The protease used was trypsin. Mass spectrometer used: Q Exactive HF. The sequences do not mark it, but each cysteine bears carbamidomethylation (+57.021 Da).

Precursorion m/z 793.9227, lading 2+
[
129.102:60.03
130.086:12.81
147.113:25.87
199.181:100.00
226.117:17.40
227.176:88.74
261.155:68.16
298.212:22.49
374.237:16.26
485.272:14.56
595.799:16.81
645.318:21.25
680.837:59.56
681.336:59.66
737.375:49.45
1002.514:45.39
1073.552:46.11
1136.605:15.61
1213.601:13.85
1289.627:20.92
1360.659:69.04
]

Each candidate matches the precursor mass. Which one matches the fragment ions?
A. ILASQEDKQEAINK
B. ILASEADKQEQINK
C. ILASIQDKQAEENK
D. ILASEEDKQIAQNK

The answer is B, ILASEADKQEQINK. b and y ions with a match: 11 for A, 13 for B, 9 for C and 10 for D.

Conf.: very strong
Labelled peaks: 147.113: y1 | 261.155: y2 | 374.237: y3 | 1002.514: y8 | 1073.552: y9 | 1289.627: y11 | 645.318: y11^2+ | 1360.659: y12 | 680.837: y12^2+ | 737.375: y13^2+ | 227.176: b2 | 298.212: b3 | 1213.601: b11 | 129.102: y1-18 | 130.086: y1-17 | 485.272: y4-17 | 199.181: a2 | 681.336: y12^2+ isotope